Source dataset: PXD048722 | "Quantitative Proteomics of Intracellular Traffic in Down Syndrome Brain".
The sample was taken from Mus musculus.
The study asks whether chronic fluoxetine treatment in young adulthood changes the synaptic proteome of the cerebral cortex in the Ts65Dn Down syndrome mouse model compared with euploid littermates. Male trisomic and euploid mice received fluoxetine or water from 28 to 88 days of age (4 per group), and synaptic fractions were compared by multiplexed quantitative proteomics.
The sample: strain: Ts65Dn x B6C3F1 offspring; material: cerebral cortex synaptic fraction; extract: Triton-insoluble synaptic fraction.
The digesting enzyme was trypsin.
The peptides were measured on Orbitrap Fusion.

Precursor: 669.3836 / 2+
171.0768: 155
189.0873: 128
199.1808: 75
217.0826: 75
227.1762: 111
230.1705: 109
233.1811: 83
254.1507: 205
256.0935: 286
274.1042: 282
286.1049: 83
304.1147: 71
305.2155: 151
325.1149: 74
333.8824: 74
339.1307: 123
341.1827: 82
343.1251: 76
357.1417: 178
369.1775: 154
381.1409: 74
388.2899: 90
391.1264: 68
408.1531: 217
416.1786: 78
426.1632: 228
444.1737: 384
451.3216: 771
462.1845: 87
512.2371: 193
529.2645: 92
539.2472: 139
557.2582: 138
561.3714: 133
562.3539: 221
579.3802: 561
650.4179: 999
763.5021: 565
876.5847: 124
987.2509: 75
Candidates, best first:
- STDGTILAQK[+304.2071] (99%)
Modifications: a TMTpro tag on K10 | Elemental formula: C51[13C]7H101N13[15N]2O20 | Error: +0.3 ppm | Bond coverage: 7 of 9 | Organism: Mus musculus | Measured neutral mass: 1336.753 Da | Order taken from the database: S1-T2, G4-T5
Fragment ions: 171.0768 [b2-H2O]; 189.0873 [b2]; 199.1808 [int(IL-CO)]; 217.0826 [int(TD)]; 227.1762 [int(IL)]; 256.0935 [int(TDG-H2O)]; 274.1042 [int(TDG)]; 286.1049 [b3-H2O]; 304.1147 [b3]; 305.2155 [whole tag]; 343.1251 [b4-H2O]; 444.1737 [b5-H2O]; 451.3216 [y1]; 462.1845 [b5]; 557.2582 [b6-H2O]; 561.3714 [y2-H2O]; 562.3539 [y2-NH3]; 579.3802 [y2]; 650.4179 [y3]; 763.5021 [y4]; 876.5847 [y5]